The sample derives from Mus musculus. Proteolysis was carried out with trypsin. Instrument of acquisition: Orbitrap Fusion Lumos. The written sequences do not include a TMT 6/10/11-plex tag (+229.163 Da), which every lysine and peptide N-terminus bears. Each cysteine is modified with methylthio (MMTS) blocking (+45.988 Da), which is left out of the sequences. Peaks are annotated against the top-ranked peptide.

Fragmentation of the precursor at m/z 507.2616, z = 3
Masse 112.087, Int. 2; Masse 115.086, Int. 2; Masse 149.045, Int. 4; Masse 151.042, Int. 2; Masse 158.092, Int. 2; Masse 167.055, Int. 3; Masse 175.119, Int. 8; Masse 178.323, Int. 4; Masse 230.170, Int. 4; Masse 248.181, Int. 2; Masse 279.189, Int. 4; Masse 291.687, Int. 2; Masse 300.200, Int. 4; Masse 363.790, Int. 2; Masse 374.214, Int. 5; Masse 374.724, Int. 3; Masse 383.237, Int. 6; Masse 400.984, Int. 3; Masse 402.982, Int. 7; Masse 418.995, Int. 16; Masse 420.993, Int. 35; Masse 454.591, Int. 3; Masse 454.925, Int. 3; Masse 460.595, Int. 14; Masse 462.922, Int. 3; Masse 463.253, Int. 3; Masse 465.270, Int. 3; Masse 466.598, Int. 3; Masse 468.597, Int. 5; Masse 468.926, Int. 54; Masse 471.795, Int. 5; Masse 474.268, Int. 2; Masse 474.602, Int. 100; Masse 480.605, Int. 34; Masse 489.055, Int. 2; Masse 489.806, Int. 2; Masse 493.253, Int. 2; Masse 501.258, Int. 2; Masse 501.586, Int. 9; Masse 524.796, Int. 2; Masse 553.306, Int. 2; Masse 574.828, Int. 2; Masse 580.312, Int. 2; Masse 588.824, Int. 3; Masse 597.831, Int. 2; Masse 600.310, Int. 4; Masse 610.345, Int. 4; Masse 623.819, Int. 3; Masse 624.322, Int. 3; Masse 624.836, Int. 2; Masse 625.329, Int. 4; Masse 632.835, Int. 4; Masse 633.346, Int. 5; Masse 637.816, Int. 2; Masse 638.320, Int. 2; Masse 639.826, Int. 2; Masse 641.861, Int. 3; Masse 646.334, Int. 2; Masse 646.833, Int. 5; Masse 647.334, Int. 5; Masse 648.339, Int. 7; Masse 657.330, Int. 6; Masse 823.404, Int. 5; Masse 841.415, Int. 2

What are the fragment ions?
| m/z | ion |
|---|---|
| 175.119 | y_1 +R |
| 374.214 | y_4 +GAA |
| 600.310 | y_6 +PE |
| 657.330 | y_7 +G |
| 300.200 | b_3(2+) +GRR |
| 637.816 | b_10(2+) |
| 158.092 | y_1-NH3 |
| 823.404 | y_9-H3PO4 |
| 291.687 | b_3-NH3(2+) |
| 383.237 | b_5-H3PO4(2+) |
| 524.796 | b_8-H3PO4(2+) |
| 553.306 | b_9-H3PO4(2+) |
| 588.824 | b_10-H3PO4(2+) |
| 474.602 | precursor-H3PO4(3+) |
| 501.258 | precursor-H2O(3+) |
| 501.586 | precursor-NH3(3+) |
| 112.087 | immonium R-NH3 |
| 230.170 | cleaved tag |
| 638.320 | b_10(2+) isotope |

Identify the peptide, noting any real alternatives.
GRRPS[+79.9663]GPEGAAR
Confidence: confident, 99%

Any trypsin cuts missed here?
1 found, after R2.